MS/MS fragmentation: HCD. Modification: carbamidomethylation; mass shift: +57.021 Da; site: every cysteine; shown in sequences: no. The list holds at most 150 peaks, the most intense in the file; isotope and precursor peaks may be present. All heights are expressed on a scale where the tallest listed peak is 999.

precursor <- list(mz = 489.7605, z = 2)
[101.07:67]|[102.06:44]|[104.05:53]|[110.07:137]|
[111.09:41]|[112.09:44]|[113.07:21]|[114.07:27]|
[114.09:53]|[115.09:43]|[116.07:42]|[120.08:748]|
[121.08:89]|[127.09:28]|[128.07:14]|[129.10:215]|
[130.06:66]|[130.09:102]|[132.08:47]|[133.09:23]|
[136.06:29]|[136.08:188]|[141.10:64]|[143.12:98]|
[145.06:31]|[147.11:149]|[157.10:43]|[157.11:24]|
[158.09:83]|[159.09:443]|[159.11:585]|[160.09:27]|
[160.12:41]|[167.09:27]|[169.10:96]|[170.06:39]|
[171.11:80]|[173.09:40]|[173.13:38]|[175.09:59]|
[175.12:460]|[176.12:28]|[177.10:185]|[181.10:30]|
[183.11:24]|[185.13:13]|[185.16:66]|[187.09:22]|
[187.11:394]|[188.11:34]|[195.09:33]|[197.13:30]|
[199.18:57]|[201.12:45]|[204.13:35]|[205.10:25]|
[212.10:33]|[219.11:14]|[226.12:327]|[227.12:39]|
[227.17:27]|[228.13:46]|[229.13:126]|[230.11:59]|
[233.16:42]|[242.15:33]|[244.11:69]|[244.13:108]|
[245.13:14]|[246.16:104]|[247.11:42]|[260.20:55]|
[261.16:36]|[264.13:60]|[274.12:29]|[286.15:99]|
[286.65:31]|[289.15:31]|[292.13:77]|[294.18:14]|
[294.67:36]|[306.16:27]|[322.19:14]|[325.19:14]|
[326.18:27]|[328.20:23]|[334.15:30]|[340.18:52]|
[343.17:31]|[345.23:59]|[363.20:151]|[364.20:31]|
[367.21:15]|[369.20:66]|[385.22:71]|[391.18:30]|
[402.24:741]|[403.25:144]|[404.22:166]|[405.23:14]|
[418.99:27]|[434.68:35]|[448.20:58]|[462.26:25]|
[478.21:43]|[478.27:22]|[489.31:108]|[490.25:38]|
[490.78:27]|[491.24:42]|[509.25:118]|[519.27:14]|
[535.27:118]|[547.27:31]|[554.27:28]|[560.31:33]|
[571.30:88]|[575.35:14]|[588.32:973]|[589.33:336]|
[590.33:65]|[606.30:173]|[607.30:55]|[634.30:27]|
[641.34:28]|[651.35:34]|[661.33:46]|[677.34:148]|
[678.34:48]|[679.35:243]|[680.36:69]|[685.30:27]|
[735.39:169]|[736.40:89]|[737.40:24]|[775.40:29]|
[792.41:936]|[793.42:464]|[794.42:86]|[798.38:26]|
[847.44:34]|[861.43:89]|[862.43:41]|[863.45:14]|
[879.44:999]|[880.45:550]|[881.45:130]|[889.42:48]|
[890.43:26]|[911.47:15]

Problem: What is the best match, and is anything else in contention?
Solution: VSGFWGVAR
Chance of being right: 99%

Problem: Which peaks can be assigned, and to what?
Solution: [(175.12, "y1"), (246.16, "y2"), (345.23, "y3"), (402.24, "y4"), (588.32, "y5"), (294.67, "y5(2+)"), (735.39, "y6"), (792.41, "y7"), (879.44, "y8"), (187.11, "b2"), (244.13, "b3"), (634.30, "b6"), (157.11, "y1-H2O"), (158.09, "y1-NH3"), (229.13, "y2-NH3"), (328.20, "y3-NH3"), (385.22, "y4-NH3"), (571.30, "y5-NH3"), (286.15, "y5-NH3(2+)"), (169.10, "b2-H2O"), (226.12, "b3-H2O"), (159.11, "a2"), (606.30, "a6"), (129.10, "int. GV-CO"), (143.12, "int. VA-CO"), (145.06, "int. SG"), (157.10, "int. GV"), (171.11, "int. VA"), (177.10, "int. GF-CO"), (205.10, "int. GF"), (228.13, "int. GVA"), (244.11, "int. WG"), (274.12, "int. SGF-H2O"), (292.13, "int. SGF"), (306.16, "int. FW-CO"), (334.15, "int. FW"), (448.20, "int. GFWG"), (478.21, "int. SGFW"), (112.09, "R-NH3 immonium"), (120.08, "F immonium"), (159.09, "W immonium"), (121.08, "F immonium M+1"), (160.09, "W immonium M+1"), (160.12, "a2 M+1"), (176.12, "y1 M+1"), (188.11, "b2 M+1"), (227.12, "b3-H2O M+1"), (245.13, "b3 M+1"), (286.65, "y5-NH3(2+) M+1"), (403.25, "y4 M+1"), (589.33, "y5 M+1"), (590.33, "y5 M+2"), (607.30, "a6 M+1"), (736.40, "y6 M+1"), (737.40, "y6 M+2"), (793.42, "y7 M+1"), (794.42, "y7 M+2"), (880.45, "y8 M+1"), (881.45, "y8 M+2")]